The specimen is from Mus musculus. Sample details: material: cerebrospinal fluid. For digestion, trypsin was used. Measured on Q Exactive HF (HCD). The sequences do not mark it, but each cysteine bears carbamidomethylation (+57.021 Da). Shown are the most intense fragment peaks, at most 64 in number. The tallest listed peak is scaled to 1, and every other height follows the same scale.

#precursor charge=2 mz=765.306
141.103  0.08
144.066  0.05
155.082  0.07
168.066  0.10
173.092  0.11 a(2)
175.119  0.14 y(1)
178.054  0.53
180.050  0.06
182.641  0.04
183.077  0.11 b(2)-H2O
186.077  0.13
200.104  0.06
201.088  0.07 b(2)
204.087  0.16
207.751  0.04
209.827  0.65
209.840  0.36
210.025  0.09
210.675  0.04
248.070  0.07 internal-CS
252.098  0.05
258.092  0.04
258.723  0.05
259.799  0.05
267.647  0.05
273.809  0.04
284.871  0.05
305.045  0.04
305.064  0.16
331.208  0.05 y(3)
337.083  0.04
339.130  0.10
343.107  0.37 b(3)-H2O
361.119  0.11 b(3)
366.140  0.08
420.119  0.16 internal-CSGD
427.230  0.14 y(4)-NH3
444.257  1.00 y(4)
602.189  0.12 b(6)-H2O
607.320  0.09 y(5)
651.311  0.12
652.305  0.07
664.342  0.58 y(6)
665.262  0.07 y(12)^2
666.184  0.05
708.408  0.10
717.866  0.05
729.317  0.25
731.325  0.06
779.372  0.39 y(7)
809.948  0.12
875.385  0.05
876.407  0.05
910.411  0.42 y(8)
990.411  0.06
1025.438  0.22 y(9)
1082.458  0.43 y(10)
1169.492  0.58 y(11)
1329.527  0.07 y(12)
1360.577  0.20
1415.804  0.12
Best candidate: EACSGDMDGYP(+15.99)GVR [99%]
Formula: C60H92N18O25S2
Calculated monoisotopic mass: 1528.5922 Da
Explained intensity: 54%
Cleavages seen: 11 of 13
Residues the ladder does not order: E1-A2, G12-V13